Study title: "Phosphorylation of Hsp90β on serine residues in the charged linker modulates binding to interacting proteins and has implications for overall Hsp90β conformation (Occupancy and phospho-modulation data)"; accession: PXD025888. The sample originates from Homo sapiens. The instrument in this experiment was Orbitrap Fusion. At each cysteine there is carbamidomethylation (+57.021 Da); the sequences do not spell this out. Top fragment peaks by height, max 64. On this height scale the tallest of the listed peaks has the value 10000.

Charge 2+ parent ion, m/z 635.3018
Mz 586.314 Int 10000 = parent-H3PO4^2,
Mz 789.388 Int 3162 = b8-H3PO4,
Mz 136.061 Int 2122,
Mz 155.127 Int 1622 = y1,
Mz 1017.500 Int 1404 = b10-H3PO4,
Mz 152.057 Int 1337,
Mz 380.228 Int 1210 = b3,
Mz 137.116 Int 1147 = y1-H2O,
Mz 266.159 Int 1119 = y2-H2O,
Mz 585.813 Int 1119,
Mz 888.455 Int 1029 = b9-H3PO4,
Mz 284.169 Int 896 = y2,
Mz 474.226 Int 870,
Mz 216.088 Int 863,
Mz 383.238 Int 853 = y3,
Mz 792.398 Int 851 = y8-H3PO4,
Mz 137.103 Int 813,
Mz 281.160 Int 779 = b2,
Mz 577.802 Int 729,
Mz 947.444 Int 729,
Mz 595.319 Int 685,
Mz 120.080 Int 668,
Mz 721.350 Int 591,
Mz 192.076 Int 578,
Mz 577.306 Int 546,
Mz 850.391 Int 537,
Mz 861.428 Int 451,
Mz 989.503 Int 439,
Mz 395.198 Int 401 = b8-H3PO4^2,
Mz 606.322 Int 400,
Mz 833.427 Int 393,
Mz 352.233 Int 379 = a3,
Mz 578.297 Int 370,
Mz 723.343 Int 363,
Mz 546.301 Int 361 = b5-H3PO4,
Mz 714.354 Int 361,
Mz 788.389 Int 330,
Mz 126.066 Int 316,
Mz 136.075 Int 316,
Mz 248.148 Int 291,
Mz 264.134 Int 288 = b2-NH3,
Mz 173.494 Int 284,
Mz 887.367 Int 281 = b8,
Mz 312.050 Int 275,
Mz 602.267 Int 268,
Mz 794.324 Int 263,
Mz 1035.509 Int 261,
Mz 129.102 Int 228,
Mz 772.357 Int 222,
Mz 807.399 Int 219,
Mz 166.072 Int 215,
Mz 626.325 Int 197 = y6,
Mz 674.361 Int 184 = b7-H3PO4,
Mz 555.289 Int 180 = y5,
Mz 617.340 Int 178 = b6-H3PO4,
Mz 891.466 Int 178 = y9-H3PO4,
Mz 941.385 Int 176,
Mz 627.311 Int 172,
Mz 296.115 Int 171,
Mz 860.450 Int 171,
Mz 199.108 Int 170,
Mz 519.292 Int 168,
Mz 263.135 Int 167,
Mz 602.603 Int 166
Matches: {"NR[Label:13C(6)15N(4)]VPS[Phospho]AGDVEK[Label:13C(6)15N(2)]": "confident, 99%"}
Modified residues: a heavy SILAC label on R2, phosphorylation on S5 and a heavy SILAC label on K11 | Theoretical neutral mass: 1268.5881 Da | Bonds covered: 7 of 10 | Stretches of unproven order: N1-R2, P4-S5, G7-D8